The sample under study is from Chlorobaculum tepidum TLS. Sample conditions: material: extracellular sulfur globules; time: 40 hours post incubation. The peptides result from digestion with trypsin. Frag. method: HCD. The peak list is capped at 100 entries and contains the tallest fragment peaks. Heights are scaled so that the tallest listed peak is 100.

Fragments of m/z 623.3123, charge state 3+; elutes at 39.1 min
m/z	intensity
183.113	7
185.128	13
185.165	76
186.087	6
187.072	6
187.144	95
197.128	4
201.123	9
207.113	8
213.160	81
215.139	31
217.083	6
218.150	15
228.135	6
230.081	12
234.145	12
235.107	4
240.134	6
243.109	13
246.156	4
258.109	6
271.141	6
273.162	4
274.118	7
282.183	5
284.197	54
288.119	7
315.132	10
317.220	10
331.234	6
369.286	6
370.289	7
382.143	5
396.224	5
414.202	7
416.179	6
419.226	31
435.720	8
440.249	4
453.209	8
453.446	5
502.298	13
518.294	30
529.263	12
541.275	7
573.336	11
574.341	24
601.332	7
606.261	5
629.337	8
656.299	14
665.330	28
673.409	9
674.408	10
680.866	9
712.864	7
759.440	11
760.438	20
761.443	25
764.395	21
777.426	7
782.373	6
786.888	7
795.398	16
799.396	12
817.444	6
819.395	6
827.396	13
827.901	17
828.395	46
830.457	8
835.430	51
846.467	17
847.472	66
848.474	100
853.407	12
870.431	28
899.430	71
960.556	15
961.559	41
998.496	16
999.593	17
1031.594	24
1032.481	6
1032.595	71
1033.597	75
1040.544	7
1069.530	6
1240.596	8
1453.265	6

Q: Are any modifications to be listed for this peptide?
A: Yes, report oxidation on M13.

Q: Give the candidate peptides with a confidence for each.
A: LTDAQVGNAVAYM(+15.99)VGQSK
Estimated confidence: high

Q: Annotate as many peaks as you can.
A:
a2: 187.144
b2-18: 197.128
b2: 215.139
y2: 234.145
internal GNA: 243.109
internal VGN: 271.141
internal TDA: 288.119
internal DAQ: 315.132
internal AYM(+15.99): 382.143
internal TDAQ: 416.179
y4: 419.226
y5: 518.294
b5: 529.263
y6-64: 601.332
y6: 665.330
y7-64: 764.395
b8-17: 782.373
y16-64^2: 795.398
b8: 799.396
y16^2: 827.396
y16^2 13C: 827.901
y7: 828.395
y8-64: 835.430
b9-17: 853.407
b9: 870.431
y8: 899.430
y9: 998.496
b11: 1040.544
y10: 1069.530
y12: 1240.596
Likely co-fragmented peptide: VLAISSVAGQGLK/2 at m/z 621.87, with b2 213.160, b3 284.197, y3 317.220, y5 502.298, y6 573.336, y8 759.440, y9 846.467